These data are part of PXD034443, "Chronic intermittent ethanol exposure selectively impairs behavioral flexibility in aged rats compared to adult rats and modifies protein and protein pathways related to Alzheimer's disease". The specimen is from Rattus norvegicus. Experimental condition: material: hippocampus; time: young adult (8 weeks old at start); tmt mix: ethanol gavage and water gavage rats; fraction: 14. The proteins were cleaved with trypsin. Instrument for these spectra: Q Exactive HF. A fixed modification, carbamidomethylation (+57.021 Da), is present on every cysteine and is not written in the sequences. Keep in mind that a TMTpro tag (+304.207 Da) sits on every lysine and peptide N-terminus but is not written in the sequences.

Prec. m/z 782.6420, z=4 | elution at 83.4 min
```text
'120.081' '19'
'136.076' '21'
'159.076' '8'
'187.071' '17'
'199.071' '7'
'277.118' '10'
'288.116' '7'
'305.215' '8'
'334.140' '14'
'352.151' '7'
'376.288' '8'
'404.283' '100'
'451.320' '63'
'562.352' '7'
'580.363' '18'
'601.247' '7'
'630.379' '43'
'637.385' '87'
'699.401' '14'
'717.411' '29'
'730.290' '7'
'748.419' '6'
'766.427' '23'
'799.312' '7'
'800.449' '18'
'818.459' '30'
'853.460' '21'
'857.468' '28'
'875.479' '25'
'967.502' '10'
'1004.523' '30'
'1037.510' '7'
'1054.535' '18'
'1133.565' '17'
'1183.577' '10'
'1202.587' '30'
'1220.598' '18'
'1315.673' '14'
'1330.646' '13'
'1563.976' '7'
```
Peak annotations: y1 +K = 451.320, y2 +E = 580.363, y3 +G = 637.385, y4 +E = 766.427, y5 +S = 853.460, y6 +N = 967.502, y7 +S = 1054.535, y8 +E = 1183.577, y9 +F = 1330.646, b1 +V = 404.283, b3 +PE = 630.379, b4 +S = 717.411, b5 +T = 818.459, b6 +G = 875.479, b7 +E = 1004.523, b8 +E = 1133.565, b9 +S = 1220.598, y2-H2O = 562.352, y4-H2O = 748.419, y7-NH3 = 1037.510, b4-H2O = 699.401, b5-H2O = 800.449, b6-H2O = 857.468, b9-H2O = 1202.587, b10-H2O = 1315.673, a1 = 376.288, internal TG = 159.076, internal GE = 187.071, internal FE = 277.118, internal STY-H2O = 334.140, internal STY = 352.151, internal PESTGE = 601.247, immonium F = 120.081, immonium Y = 136.076, whole tag = 305.215
Rank 1: VPESTGEESLSTYIFESNSEGEK
ID confidence: very high, 99%
Mods: only the fixed ones; Formula: C123[13C]14H213N27[15N]4O51; Monoisotopic mass: 3126.5378 Da; Explained intensity: 96%; Backbone bonds with an ion: 17 of 22; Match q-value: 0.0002; Source protein: DCC-interacting protein 13-beta (Appl2, B4F779); Position in protein: 580-602; Protein's organism: Rattus norvegicus; Observed mass: 3126.539 Da